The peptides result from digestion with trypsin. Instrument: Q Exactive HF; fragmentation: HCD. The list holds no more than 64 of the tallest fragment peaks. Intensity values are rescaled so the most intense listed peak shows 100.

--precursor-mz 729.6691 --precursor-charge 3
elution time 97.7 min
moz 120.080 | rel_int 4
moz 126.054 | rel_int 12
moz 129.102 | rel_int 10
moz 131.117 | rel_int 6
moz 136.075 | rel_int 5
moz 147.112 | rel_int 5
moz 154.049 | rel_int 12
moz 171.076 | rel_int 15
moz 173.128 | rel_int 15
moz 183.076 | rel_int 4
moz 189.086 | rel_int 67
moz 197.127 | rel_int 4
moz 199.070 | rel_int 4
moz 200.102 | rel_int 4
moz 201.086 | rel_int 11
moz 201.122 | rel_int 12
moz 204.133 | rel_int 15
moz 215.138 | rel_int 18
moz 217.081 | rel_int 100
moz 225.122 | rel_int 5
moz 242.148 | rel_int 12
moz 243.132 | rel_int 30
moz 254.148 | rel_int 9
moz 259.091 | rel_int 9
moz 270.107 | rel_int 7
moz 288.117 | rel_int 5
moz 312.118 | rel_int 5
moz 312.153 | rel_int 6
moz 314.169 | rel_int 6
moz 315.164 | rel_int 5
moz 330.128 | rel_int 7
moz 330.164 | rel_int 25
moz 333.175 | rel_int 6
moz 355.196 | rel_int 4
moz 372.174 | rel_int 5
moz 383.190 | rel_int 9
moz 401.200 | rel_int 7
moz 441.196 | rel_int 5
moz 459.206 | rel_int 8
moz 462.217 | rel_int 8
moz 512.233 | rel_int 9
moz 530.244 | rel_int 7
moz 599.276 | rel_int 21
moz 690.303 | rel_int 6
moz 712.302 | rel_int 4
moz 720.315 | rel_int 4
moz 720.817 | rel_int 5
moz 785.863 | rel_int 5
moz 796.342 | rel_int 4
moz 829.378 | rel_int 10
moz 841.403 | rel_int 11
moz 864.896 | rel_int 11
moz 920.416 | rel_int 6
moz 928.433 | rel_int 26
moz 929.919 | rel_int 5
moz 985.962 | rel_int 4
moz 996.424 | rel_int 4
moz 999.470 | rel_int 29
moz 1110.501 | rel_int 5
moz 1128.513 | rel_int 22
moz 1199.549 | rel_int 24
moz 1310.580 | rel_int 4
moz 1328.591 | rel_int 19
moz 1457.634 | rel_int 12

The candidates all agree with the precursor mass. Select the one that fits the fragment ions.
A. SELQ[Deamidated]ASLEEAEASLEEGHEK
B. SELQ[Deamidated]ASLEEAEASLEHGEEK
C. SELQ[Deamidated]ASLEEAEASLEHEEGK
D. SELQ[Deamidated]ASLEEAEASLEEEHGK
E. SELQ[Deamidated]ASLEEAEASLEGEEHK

SELQ[Deamidated]ASLEEAEASLEHEEGK, choice C. b and y ions that find a matching peak: 17 for A, 18 for B, 20 for C, 18 for D and 17 for E.

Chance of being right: 0.99
Annotated peaks:
  217.081 b2
  189.086 a2
  243.132 internal EL
  999.470 y9
  928.433 y8
  330.164 b3
  1199.549 y11
  1128.513 y10
  599.276 y5
  1328.591 y12
  215.138 internal EL-28
  173.128 internal SL-28
  204.133 y2
  1457.634 y13
  201.122 internal SL
  201.086 internal Q[Deamidated]A
  864.896 y16^2
  841.403 y7
  829.378 y15^2
  129.102 y1-18
  259.091 internal EE
  512.233 b5-18
  462.217 y4
  459.206 b4
  401.200 internal LQ[Deamidated]AS
  530.244 b5
  330.128 internal EEA
  270.107 internal Q[Deamidated]AS-18
  920.416 y17-18^2
  333.175 y3
  312.153 b3-18
  314.169 internal LQ[Deamidated]A
  288.117 internal Q[Deamidated]AS
  1110.501 y10-18
  372.174 internal ELQ[Deamidated]
  315.164 y3-18
  312.118 internal EEA-18
  225.122 internal EL-18
  147.112 y1
  441.196 b4-18
  785.863 y14^2
  720.817 y13-18^2 isotope
  720.315 y13-18^2
  985.962 y18^2
  199.070 b2-18
  1310.580 y12-18